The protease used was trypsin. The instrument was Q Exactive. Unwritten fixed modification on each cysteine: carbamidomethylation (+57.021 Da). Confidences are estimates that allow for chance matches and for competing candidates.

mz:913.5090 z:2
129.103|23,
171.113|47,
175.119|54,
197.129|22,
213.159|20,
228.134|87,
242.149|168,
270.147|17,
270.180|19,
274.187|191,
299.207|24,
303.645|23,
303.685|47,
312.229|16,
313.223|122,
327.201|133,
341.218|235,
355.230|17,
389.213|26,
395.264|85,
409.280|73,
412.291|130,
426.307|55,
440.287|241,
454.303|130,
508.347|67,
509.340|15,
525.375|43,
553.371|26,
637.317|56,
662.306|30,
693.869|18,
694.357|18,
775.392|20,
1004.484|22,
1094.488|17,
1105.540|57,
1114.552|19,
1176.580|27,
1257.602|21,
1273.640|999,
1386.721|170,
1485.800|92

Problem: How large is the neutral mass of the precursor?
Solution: A neutral mass of 1825.003 Da follows from (m/z − 1.00728) × 2.

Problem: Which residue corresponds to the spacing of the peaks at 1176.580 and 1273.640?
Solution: Subtraction gives 97.060, which matches the residue mass of proline (P) (97.053).

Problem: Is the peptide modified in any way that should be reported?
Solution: No, none.

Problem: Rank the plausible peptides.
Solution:
* LGAVVLPATTQLSADDVR (confidence 99%)

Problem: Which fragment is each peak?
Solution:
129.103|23 [unknown],
171.113|47 [b(2)],
175.119|54 [y(1)],
197.129|22 [unknown],
213.159|20 [internal VL],
228.134|87 [internal GAV],
242.149|168 [b(3)],
270.147|17 [unknown],
270.180|19 [internal AVV],
274.187|191 [y(2)],
299.207|24 [unknown],
303.645|23 [unknown],
303.685|47 [unknown],
312.229|16 [internal VVL],
313.223|122 [a(4)],
327.201|133 [internal GAVV],
341.218|235 [b(4)],
355.230|17 [unknown],
389.213|26 [y(3)],
395.264|85 [unknown],
409.280|73 [internal VVLP],
412.291|130 [a(5)],
426.307|55 [unknown],
440.287|241 [b(5)],
454.303|130 [unknown],
508.347|67 [unknown],
509.340|15 [unknown],
525.375|43 [a(6)],
553.371|26 [b(6)],
637.317|56 [y(12)(2+)],
662.306|30 [y(6)],
693.869|18 [y(13)(2+)],
694.357|18 [unknown],
775.392|20 [y(7)],
1004.484|22 [y(9)],
1094.488|17 [unknown],
1105.540|57 [y(10)],
1114.552|19 [unknown],
1176.580|27 [y(11)],
1257.602|21 [unknown],
1273.640|999 [y(12)],
1386.721|170 [y(13)],
1485.800|92 [y(14)]

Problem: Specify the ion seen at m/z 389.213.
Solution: The m/z 389.213 peak is y(3), meaning the last 3 residues (DVR), charge 1+.

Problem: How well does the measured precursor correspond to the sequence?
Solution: Calculated m/z 913.5045 implies an error of +4.9 ppm.

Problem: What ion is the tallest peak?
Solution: The m/z 1273.640 peak is y(12), meaning the last 12 residues (PATTQLSADDVR), charge 1+.

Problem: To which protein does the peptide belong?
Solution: AMP-dependent synthetase (WK53_05285, A0AAW3N941, Burkholderia ubonensis), residues 114 to 131; the same sequence is also encoded elsewhere (other genes: 13).